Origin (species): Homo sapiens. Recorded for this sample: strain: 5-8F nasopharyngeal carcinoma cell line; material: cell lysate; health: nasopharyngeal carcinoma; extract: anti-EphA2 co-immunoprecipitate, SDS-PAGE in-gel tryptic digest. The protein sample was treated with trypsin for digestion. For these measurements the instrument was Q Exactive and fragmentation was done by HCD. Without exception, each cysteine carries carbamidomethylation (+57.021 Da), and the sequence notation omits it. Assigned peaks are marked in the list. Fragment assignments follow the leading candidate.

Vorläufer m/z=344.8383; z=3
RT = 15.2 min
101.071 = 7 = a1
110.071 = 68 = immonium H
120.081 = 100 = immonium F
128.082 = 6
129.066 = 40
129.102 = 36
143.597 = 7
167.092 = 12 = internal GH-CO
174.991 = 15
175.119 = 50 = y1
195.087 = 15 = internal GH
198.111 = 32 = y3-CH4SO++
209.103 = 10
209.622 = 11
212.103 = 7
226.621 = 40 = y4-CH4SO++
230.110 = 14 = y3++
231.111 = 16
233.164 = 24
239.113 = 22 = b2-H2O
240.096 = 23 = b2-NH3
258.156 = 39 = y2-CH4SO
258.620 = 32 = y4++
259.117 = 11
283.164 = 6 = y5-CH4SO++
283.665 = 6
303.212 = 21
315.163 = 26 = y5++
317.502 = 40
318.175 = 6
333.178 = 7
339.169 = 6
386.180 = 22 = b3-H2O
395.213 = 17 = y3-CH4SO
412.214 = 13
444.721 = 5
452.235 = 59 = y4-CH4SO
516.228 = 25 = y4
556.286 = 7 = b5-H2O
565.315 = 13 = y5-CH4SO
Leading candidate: QQFLGHM(ox)R
Reliability: 98%
Precursor error: -3.9 ppm; Share of listed intensity explained: 69%; Backbone bonds with an ion: 4 of 7; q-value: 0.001; Order not fixed by the main ion series: Q1-F3, H6-M7